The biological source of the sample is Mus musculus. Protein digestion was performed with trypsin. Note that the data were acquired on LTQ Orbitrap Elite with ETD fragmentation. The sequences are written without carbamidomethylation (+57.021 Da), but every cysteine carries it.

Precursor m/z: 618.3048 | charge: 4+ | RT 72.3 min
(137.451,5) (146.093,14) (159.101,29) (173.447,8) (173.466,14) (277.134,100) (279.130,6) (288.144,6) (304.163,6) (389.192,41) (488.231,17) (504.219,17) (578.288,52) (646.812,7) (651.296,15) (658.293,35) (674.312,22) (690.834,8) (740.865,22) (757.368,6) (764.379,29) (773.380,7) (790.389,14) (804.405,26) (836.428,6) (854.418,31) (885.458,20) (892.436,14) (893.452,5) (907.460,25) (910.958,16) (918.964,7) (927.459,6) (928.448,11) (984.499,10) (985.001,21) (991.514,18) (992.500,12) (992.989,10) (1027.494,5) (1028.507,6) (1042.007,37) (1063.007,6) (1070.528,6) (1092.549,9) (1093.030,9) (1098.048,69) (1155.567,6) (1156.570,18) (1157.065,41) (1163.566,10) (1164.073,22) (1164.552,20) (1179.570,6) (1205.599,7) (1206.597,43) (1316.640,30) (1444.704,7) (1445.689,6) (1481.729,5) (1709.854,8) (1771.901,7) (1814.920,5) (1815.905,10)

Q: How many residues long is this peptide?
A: It contains 21 residues.

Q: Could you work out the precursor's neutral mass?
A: Mass (neutral) 2469.190 Da, computed as (m/z − 1.00728) × 4.

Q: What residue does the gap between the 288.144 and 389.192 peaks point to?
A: Between the peaks lies a gap of 101.048, matching threonine (T), for which the residue mass is 101.048.

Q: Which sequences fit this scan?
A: QMNPYIQVTSHQNRVGPDTER (confident, 99%)

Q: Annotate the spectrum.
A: 304.163 y2; 674.312 y6; 773.380 y7; 159.101 z1; 288.144 z2; 389.192 z3; 504.219 z4; 658.293 z6; 757.368 z7; 1027.494 z9; 1155.567 z10; 578.288 z10(2+); 646.812 z11(2+); 740.865 z13(2+); 790.389 z14(2+); 854.418 z15(2+); 910.958 z16(2+); 992.500 z17(2+); 1098.048 z19(2+); 1163.566 z20(2+); 146.093 c1; 277.134 c2; 488.231 c4; 651.296 c5; 764.379 c6; 892.436 c7; 991.514 c8; 1092.549 c9; 1179.570 c10; 1316.640 c11; 1444.704 c12; 907.460 c15(2+); 984.499 c17(2+); 1042.007 c18(2+); 1157.065 c20(2+); 1156.570 z10+H; 985.001 c17(2+)+i; 1164.073 z20(2+)+i

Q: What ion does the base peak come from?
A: The annotation at m/z 277.134 is c2, which stands for the first 2 residues (QM), charge 1+.